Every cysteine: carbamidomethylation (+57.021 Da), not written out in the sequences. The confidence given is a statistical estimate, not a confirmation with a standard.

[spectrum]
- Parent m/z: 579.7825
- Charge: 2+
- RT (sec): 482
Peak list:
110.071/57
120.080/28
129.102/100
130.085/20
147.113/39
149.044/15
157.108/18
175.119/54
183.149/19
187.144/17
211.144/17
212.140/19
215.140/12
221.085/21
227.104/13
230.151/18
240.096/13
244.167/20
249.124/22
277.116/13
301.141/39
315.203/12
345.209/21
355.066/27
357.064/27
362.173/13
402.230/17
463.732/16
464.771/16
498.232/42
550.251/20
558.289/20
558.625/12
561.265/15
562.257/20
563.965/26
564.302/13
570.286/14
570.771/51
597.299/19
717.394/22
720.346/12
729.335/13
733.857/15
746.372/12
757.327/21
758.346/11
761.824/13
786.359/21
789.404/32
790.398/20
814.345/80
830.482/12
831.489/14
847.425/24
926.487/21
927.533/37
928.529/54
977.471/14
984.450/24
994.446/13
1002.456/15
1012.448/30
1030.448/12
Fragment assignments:
y1-H2O+ 129.102
y1-NH3+ 130.085
y1+ 147.113
y2-H2O+ 230.151
y3+ 345.209
y4+ 402.230
b4+ 498.232
y5+ 562.257
prec-H2O++ 570.771
b5+ 597.299
a6+ 729.335
b6+ 757.327
y7-H2O+ 758.346
a7+ 786.359
b7+ 814.345
y9-H2O+ 984.450
b9-H2O+ 994.446
y9+ 1002.456
b9+ 1012.448
Ranking: {"RPEDVCGPTK": 0.99}
Modified residues: only the fixed ones; Molecular formula: C47H79N15O17S; Theoretical neutral mass: 1157.5499 Da; Intensity explained: 38%; Source protein: Basement membrane-specific heparan sulfate proteoglycan core protein (HSPG2, A0AAA9TDR0); Taxon: Bos taurus; Neutral mass: 1157.550 Da

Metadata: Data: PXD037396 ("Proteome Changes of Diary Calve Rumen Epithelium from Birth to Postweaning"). Organism: Bos taurus. Recorded for this sample: strain: Holstein; material: rumen epithelium. Peptides were produced with trypsin as the protease. Instrument: Q Exactive HF, HCD.